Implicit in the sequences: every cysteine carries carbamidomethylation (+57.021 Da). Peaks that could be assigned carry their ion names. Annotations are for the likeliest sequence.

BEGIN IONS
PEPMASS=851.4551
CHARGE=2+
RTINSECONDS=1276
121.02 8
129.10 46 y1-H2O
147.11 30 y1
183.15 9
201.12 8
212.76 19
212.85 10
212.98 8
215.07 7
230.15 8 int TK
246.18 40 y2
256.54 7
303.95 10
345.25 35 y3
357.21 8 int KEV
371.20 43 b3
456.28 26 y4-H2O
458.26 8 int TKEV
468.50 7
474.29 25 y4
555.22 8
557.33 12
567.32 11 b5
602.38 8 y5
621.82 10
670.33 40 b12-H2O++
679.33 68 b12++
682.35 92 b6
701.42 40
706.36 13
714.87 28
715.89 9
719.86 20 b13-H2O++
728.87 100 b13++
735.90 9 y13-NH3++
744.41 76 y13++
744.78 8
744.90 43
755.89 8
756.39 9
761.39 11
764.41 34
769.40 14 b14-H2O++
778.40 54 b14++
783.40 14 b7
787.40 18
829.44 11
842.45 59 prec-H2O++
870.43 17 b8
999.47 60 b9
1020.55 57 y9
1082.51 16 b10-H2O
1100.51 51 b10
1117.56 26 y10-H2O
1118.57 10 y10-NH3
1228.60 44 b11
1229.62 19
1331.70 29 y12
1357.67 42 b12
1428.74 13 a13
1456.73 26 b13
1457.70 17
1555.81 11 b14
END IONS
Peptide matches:
* VDRPVDTSETKEVVK, 99%
Elemental formula: C72H124N20O27; Calculated mass: 1700.8945 Da; Cleavages seen: 12 of 14; Stretches of unproven order: V1-D2, P4-V5

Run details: The sample under study is from Mus musculus. Digestion protease: trypsin. Precursors were fragmented using HCD; instrument: Q Exactive HF.